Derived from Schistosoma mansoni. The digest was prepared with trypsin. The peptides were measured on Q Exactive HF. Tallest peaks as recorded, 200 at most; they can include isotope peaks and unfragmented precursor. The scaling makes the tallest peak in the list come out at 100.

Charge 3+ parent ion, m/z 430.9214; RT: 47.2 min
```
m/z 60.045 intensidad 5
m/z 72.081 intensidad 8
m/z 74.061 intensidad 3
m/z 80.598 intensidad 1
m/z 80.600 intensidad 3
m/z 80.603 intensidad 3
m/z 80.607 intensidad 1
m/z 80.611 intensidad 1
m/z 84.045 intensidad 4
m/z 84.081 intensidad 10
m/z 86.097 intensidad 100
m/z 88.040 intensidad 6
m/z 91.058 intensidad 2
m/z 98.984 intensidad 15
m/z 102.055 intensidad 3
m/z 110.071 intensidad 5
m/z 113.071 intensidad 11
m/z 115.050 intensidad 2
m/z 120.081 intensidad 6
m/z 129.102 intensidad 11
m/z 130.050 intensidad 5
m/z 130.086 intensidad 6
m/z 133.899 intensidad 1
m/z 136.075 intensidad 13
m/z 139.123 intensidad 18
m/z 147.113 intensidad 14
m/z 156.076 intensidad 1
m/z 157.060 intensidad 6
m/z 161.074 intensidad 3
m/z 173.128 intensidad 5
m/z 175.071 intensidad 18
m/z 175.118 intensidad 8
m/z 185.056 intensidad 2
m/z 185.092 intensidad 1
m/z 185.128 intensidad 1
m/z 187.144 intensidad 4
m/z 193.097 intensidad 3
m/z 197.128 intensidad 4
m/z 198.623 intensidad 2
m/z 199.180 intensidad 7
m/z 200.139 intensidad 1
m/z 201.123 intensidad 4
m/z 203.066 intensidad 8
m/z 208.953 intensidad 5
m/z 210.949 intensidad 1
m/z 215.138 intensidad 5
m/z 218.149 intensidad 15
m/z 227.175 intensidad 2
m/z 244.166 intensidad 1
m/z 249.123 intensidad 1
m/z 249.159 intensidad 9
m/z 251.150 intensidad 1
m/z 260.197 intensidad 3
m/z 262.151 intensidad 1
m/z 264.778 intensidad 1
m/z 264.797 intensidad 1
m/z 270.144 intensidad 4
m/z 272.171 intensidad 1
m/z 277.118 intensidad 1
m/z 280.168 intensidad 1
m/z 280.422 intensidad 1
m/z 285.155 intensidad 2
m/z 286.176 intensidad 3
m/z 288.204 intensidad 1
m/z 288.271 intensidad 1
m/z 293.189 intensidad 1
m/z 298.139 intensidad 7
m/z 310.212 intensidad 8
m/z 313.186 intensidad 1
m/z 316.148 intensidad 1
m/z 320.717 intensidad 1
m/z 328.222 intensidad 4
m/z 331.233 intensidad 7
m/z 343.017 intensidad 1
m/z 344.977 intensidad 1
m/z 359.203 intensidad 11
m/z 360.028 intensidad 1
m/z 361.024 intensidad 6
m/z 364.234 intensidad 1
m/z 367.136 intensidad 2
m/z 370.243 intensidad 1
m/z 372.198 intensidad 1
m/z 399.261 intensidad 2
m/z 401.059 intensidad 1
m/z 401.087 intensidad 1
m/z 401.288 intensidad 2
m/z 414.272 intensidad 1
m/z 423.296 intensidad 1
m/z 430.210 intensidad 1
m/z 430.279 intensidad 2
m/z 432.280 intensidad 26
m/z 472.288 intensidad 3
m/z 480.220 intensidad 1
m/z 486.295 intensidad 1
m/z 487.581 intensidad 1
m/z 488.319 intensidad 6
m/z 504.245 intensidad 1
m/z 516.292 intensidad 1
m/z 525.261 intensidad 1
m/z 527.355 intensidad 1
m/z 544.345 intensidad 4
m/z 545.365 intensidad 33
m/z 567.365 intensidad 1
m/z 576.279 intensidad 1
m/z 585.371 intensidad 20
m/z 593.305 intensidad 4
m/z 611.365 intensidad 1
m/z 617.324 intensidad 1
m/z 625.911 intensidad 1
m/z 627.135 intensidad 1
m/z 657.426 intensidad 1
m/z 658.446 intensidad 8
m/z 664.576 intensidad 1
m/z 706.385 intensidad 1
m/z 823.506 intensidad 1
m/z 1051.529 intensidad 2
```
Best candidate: LLHNDILLPSR (firm, 99%)
Formula: C58H99N17O16
Theoretical neutral mass: 1289.7456 Da
Precursor error: -2.5 ppm
Share of listed intensity explained: 31%
Backbone bonds with an ion: 8 of 10
Protein: SHSP domain-containing protein (A0A3Q0KMU8)
Location: 109-119
Species: Schistosoma mansoni
Neutral mass: 1289.742 Da
Residues whose order the peaks leave open: N4-D5
Annotation: 175.118 = y1, 262.151 = y2, 359.203 = y3, 472.288 = y4, 585.371 = y5, 293.189 = y5^2, 227.175 = b2, 364.234 = b3, 593.305 = b5, 706.385 = b6, 567.365 = y5-H2O, 576.279 = b5-NH3, 199.180 = a2, 367.136 = int(HND), 480.220 = int(LHND), 60.045 = imm(S), 86.097 = imm(L/I), 88.040 = imm(D), 110.071 = imm(H)
Probably mixed in: DSLITLAK, charge 2, m/z 430.76; its peaks: 147.113 = y1, 203.066 = b2, 218.149 = y2, 316.148 = b3, 331.233 = y3, 432.280 = y4, 545.365 = y5, 658.446 = y6